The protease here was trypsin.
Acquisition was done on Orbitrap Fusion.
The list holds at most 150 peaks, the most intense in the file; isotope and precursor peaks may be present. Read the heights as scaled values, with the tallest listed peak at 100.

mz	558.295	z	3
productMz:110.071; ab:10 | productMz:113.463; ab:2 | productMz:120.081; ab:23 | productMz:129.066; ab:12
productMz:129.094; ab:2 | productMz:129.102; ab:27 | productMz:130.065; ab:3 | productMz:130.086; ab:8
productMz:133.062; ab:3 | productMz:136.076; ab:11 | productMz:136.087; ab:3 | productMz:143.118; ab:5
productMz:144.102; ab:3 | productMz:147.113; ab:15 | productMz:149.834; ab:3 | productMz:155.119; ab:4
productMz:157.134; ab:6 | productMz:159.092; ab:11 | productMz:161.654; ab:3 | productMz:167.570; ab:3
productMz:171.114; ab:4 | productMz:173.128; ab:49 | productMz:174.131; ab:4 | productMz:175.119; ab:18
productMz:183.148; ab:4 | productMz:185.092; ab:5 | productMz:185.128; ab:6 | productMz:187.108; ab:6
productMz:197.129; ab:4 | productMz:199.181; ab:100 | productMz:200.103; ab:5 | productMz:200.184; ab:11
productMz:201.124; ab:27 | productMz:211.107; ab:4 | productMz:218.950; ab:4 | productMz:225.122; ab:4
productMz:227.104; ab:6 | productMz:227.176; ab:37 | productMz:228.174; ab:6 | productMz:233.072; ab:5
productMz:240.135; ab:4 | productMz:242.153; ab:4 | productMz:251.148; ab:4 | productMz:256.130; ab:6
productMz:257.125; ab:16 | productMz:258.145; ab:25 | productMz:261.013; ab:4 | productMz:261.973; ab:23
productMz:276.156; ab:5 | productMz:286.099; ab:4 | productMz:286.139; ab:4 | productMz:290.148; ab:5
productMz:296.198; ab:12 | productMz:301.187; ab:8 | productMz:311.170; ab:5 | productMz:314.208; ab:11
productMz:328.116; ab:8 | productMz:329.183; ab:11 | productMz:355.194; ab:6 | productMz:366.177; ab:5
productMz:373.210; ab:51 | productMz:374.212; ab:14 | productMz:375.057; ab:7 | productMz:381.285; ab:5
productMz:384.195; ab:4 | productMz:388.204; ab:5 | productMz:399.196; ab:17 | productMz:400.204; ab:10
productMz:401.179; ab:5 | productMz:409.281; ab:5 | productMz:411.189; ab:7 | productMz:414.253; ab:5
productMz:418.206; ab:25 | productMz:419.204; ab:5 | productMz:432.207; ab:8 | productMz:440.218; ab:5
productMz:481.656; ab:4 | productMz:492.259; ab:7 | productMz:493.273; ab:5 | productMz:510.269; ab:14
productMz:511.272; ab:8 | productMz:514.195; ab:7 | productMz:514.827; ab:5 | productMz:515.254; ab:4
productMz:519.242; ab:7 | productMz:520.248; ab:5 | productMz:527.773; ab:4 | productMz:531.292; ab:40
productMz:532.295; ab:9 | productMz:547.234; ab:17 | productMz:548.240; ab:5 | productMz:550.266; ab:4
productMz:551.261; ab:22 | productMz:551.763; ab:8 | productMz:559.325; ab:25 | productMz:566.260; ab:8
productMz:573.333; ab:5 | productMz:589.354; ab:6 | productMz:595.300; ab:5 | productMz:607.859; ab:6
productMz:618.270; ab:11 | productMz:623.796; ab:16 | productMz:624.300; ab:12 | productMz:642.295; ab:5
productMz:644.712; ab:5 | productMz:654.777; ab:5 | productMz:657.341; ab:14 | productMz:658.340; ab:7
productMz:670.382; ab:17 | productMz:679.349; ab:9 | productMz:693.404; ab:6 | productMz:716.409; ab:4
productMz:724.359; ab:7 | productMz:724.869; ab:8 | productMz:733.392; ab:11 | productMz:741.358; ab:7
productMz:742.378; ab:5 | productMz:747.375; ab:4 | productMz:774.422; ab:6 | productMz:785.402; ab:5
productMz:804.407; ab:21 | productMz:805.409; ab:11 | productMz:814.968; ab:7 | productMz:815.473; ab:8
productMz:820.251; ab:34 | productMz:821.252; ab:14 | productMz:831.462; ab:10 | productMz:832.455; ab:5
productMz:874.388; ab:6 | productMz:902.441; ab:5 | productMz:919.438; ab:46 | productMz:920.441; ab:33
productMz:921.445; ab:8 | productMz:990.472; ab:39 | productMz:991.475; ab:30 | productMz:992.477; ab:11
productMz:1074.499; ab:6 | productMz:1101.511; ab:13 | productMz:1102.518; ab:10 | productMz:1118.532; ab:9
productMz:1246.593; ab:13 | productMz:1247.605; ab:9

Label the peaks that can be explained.
147.11 is y1 +K, 276.16 is y2 +E, 373.21 is y3 +P, 187.11 is y3 2+, 510.27 is y4 +H, 657.34 is y5 +F, 804.41 is y6 +F, 919.44 is y7 +N[+0.9840], 990.47 is y8 +A, 1118.53 is y9 +Q, 1246.59 is y11 +GA, 623.80 is y11 2+, 227.18 is b2 +LL, 314.21 is b3 +S, 129.10 is y1-H2O, 130.09 is y1-NH3, 258.15 is y2-H2O, 355.19 is y3-H2O, 492.26 is y4-H2O, 1101.51 is y9-NH3, 551.26 is y9-NH3 2+, 296.20 is b3-H2O, 409.28 is b4-H2O, 199.18 is a2, 129.07 is internal GA, 143.12 is internal LG-CO, 171.11 is internal LG, 173.13 is internal LS-CO, 200.10 is internal AQ, 201.12 is internal LS, 227.10 is internal PE, 257.13 is internal GAQ, 329.18 is internal SLGA, 432.21 is internal FFH, 547.23 is internal N[+0.9840]FFH, 110.07 is H immonium, 120.08 is F immonium, 174.13 is internal LS-CO isotope, 200.18 is a2 isotope, 374.21 is y3 isotope, 511.27 is y4 isotope, 548.24 is internal N[+0.9840]FFH isotope, 551.76 is y9-NH3 2+ isotope, 624.30 is y11 2+ isotope, 658.34 is y5 isotope, 805.41 is y6 isotope, 920.44 is y7 isotope, 921.45 is y7 2nd isotope, 991.48 is y8 isotope, 992.48 is y8 2nd isotope, 1102.52 is y9-NH3 isotope, 1247.61 is y11 isotope

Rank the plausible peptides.
LLSLGAQAN[+0.9840]FFHPEK, confident, 99%

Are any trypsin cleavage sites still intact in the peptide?
Count: 0.

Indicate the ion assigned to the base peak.
Peak at m/z 199.181, assigned a2: the first 2 residues (LL), charge 1+, minus CO.

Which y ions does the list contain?
y1, y2, y3, y4, y5, y6, y7, y8, y9 and y11.